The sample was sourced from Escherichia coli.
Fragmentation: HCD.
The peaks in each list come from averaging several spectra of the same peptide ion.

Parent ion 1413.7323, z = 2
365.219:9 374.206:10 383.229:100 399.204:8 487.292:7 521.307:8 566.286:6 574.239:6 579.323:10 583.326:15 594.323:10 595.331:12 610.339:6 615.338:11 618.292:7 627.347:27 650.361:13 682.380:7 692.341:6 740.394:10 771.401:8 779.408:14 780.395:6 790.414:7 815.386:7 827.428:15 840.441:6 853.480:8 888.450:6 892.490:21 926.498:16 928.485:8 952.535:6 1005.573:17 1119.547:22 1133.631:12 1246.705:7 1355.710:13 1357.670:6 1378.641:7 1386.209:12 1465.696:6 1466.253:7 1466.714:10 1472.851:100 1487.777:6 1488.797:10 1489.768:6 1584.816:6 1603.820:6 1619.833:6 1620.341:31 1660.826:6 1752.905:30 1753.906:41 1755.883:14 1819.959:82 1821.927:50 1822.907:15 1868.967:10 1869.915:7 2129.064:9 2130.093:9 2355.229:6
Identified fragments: 1821.927 b17-H2O, 1753.906 y16 13C, 1752.905 y16, 1822.907 b17-NH3, 1133.631 b21++, 682.380 b7-NH3, 2355.229 y21, 888.450 y8, 1584.816 y14
Peptide matches:
1) GPGFINIFLDPAFLAEHVQQALASDR (0.60)
2) other (0.40)